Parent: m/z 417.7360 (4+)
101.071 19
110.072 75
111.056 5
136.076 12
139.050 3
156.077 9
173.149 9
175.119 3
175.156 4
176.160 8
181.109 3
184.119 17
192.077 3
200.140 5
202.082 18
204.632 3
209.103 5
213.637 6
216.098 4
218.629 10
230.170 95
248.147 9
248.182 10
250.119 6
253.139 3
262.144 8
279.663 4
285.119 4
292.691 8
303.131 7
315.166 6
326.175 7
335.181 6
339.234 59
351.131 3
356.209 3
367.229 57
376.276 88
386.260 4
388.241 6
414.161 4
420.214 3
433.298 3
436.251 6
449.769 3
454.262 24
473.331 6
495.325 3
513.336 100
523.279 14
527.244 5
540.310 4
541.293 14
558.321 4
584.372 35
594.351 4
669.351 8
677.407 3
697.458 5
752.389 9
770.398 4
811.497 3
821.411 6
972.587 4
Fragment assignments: 513.34 [y2], 230.17 [tag ion], 376.28 [y1], 110.07 [imm(H)], 339.23 [a1], 367.23 [b1], 584.37 [y3], 454.26 [b2], 101.07 [imm(Q)], 202.08 [internal-SN], 184.12 [b1^2], 523.28 [b3-18], 541.29 [b3], 218.63 [b2-18^2], 752.39 [b5-18], 669.35 [b4], 262.14 [b3-18^2], 292.69 [y3^2], 326.18 [b4-18^2], 303.13 [internal-SSQ], 436.25 [b2-18], 335.18 [b4^2], 315.17 [internal-SNL], 209.10 [internal-AH], 697.46 [y4], 770.40 [b5], 285.12 [internal-SSQ-18], 216.10 [internal-SQ], 449.77 [y6^2], 181.11 [internal-AH-28], 420.21 [b6-18^2], 495.33 [y2-18], 811.50 [y5]
Interpretation: [TMT6plex]-HSSQTSNLAHK[TMT6plex], almost certain
Modified residues: a TMT 6/10/11-plex tag on the N-terminus and a TMT 6/10/11-plex tag on K11
Calculated mass: 1666.9157 Da
Precursor error: -0.5 ppm
Intensity explained: 82%
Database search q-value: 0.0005
Protein: Cyclin-T1 (CCNT1, O60563)
Residues: 547-557
Order not fixed by the main ion series: none

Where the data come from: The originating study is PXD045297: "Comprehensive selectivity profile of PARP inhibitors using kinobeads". This one is from Homo sapiens. Recorded for this sample: material: lysate mix of HEK293, K-562, HepG2 cells and placenta; method: kinobeads pull-down, TMT labelled. Protein cleavage by trypsin.